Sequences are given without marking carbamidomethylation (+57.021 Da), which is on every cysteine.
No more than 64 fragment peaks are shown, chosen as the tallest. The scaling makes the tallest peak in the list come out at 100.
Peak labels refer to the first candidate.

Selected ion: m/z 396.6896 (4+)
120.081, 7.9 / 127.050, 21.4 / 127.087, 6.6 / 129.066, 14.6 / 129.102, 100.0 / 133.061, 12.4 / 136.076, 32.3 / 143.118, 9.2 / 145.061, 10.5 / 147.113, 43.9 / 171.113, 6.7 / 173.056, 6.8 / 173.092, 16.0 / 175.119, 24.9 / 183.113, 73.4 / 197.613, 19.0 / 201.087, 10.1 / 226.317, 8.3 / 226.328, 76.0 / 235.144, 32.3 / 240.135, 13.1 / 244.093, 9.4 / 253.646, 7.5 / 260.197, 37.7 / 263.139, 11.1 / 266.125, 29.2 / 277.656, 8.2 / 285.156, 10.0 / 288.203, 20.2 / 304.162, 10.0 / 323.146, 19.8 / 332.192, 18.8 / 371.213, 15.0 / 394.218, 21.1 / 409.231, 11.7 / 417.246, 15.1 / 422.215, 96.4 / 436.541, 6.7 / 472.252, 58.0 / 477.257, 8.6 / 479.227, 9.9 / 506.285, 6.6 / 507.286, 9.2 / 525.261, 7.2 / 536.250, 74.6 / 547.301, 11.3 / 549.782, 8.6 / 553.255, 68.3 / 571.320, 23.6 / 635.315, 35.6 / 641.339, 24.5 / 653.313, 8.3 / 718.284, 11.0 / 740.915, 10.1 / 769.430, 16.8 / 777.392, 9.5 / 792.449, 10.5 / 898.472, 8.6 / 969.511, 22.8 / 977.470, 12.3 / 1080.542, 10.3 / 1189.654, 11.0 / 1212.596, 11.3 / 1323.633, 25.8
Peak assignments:
y1+: 175.12
y2+: 304.16
y3+: 417.25
y4++: 277.66
y5+: 641.34
y6+: 769.43
y7+: 898.47
y8+: 969.51
y9++: 549.78
y10+: 1212.60
b2+: 129.07
b3+: 244.09
y9-H2O+: 1080.54
y11-NH3+: 1323.63
Proposed peptides:
* AGDQNEAEKSHLER, high, 90%
Formula: C63H102N22O26
Error: -2.7 ppm
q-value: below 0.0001
Order not shown by the fragments: A1-G2

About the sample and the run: The analysed material came from Rattus norvegicus. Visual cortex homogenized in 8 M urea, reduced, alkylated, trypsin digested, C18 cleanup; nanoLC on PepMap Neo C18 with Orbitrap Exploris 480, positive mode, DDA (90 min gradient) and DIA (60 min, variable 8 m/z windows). Sample details: strain: Brown Norway; material: visual cortex. Peptides were produced with trypsin as the protease. Mass spectrometer used: Orbitrap Exploris 480.